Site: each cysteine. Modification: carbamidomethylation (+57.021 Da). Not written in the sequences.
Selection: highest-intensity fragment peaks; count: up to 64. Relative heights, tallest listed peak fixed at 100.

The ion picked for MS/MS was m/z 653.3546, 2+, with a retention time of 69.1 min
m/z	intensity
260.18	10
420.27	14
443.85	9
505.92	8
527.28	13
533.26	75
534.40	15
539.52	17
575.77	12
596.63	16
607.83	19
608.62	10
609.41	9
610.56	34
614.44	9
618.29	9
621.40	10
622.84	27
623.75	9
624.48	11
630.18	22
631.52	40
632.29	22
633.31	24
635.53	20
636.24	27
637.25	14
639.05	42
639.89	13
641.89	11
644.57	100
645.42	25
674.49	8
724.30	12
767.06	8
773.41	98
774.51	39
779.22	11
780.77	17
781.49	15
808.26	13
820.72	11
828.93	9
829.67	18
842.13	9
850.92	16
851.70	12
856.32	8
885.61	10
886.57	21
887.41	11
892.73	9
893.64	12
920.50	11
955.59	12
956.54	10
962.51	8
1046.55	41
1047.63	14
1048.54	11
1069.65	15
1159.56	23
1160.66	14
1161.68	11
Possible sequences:
- GRTVIMDLCIK (almost certain)
Mods: only the fixed ones
Elemental formula: C55H100N16O16S2
Calculated mass: 1304.6945 Da
Mass error: +0.1 ppm
Bond coverage: 5 of 10
Source protein: Uncharacterized protein YneT (yneT, Q45065)
Position in protein: 118-128
Species: Bacillus subtilis
Measured neutral mass: 1304.695 Da
Residues the ladder does not order: G1-I5, M6-D7
Peak assignments:
260.18	10	y2
420.27	14	y3
443.85	9	?
505.92	8	?
527.28	13	b5
533.26	75	y4
534.40	15	y4+i
539.52	17	?
575.77	12	?
596.63	16	?
607.83	19	?
608.62	10	?
609.41	9	?
610.56	34	?
614.44	9	?
618.29	9	?
621.40	10	?
622.84	27	?
623.75	9	?
624.48	11	?
630.18	22	?
631.52	40	?
632.29	22	?
633.31	24	?
635.53	20	?
636.24	27	?
637.25	14	?
639.05	42	?
639.89	13	?
641.89	11	?
644.57	100	precursor-H2O²⁺
645.42	25	?
674.49	8	?
724.30	12	?
767.06	8	?
773.41	98	b7
774.51	39	b7+i
779.22	11	?
780.77	17	?
781.49	15	?
808.26	13	?
820.72	11	?
828.93	9	?
829.67	18	?
842.13	9	?
850.92	16	?
851.70	12	?
856.32	8	?
885.61	10	?
886.57	21	b8
887.41	11	b8+i
892.73	9	?
893.64	12	?
920.50	11	?
955.59	12	?
956.54	10	?
962.51	8	?
1046.55	41	b9
1047.63	14	b9+i
1048.54	11	?
1069.65	15	?
1159.56	23	b10
1160.66	14	b10+i
1161.68	11	?

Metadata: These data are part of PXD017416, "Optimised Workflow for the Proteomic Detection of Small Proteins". Derived from Bacillus subtilis subsp. subtilis str. 168. Recorded for this sample: strain: 168 trp+; material: cells; extract: Lys-C digest; method: LTQ Orbitrap Elite, CID. Ions fragmented via CID. MS2 resolution: low (0.5 m/z tolerance).